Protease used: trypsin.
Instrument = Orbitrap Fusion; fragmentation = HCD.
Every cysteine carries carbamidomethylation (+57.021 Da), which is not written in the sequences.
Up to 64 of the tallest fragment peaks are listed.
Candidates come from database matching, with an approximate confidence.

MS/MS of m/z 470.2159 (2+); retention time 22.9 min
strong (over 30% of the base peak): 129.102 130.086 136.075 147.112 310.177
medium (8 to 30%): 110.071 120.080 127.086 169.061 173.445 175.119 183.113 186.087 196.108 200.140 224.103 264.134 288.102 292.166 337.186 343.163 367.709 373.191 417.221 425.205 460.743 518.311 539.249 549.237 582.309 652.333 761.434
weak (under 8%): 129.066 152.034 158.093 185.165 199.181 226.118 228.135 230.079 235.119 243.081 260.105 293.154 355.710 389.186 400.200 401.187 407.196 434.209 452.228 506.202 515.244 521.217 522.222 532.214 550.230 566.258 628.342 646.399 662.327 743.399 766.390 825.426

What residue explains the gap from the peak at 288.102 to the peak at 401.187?
The spacing of 113.085 matches leucine or isoleucine (L/I), whose residue mass is 113.084.

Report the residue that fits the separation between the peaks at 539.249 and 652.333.
The match is leucine or isoleucine (L/I): gap 113.084, residue mass 113.084.

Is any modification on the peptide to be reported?
Yes. What should be reported: acetylation on the N-terminus.

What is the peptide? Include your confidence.
(ac)-MNLNDYK (very high)

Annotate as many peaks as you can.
[(129.102, "y1-H2O"), (130.086, "y1-NH3"), (136.075, "immonium Y"), (147.112, "y1"), (260.105, "a2"), (288.102, "b2"), (292.166, "y2-H2O"), (293.154, "y2-NH3"), (310.177, "y2"), (343.163, "int LND"), (373.191, "a3"), (401.187, "b3"), (407.196, "y3-H2O"), (425.205, "y3"), (522.222, "y4-NH3"), (539.249, "y4"), (652.333, "y5")]

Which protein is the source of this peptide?
Electron transfer flavoprotein FAD-binding domain protein (etfA, D5RDU7), residues 1 to 7.

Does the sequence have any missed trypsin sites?
It has none.

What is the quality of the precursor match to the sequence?
The theoretical value, m/z 470.2157, yields a relative error of +0.5 ppm.

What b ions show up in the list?
b2 and b3.